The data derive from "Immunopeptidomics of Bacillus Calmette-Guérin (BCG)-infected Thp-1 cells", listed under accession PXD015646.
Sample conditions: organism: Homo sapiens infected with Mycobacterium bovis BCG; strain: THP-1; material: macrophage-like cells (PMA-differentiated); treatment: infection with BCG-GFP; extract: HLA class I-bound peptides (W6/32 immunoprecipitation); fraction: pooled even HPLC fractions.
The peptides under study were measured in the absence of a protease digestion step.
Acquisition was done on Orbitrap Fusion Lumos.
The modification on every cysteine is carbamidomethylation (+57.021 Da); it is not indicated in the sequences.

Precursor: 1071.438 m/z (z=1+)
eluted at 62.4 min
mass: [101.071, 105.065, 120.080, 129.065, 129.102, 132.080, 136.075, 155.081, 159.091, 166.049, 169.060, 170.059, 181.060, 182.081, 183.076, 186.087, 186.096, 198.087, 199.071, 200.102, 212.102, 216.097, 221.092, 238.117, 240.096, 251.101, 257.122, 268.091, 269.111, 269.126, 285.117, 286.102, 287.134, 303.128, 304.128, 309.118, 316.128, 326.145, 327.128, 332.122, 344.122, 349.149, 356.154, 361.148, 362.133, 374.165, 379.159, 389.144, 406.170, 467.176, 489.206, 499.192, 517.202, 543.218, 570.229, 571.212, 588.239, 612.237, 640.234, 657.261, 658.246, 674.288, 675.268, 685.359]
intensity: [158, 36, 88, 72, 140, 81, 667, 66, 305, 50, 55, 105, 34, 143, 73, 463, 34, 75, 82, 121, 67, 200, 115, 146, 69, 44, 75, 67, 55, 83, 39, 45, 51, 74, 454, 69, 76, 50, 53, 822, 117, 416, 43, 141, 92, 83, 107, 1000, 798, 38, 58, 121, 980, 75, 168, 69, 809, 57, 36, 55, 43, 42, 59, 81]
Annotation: y1 (182.08) | y2 (269.11) | b2 (169.06) | b3 (332.12) | b4 (389.14) | b5 (517.20) | b6 (588.24) | b7 (675.27) | y2-H2O (251.10) | y3-H2O (379.16) | b5-H2O (499.19) | b6-H2O (570.23) | b6-NH3 (571.21) | b7-H2O (657.26) | b7-NH3 (658.25) | a3 (304.13) | a4 (361.15) | a5 (489.21) | int. GQ (186.09) | int. SQ-H2O (198.09) | int. QA (200.10) | int. SQ (216.10) | int. GY (221.09) | int. GQA (257.12) | int. SQS-H2O (285.12) | int. QAS (287.13) | int. SQS (303.13) | int. YGQ (349.15) | int. ASQS (374.17) | int. GYGQ (406.17) | imm(Q) (101.07) | imm(Y) (136.08)
Hits:
1) (pyro)-QGYGQASQSY | very strong, 99%
Elemental formula: C46H62N12O18
Intensity explained: 78%
Bonds covered: 8 of 9
Protein match: TATA-binding protein-associated factor 2N (TAF15, Q92804)
Residues: 26-35
Neutral mass: 1070.431 Da